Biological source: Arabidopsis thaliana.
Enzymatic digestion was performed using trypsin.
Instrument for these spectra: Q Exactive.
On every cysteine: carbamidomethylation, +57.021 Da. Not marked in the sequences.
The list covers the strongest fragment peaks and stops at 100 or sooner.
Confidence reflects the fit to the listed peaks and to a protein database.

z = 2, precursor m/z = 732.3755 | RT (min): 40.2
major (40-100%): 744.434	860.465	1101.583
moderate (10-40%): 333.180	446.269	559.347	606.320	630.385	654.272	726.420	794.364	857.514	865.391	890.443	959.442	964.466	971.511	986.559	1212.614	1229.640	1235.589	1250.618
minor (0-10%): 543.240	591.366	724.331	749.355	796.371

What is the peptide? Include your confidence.
AYQDELNAILGEK
Reliability: high
Competing matches: none found

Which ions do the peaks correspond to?
y3 at 333.180 | y4 at 446.269 | y5 at 559.347 | y11-H2O++ at 606.320 | y6 at 630.385 | y7-H2O at 726.420 | y7 at 744.434 | y8 at 857.514 | y9 at 986.559 | y10 at 1101.583 | y11-NH3 at 1212.614 | y11 at 1229.640

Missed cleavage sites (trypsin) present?
No.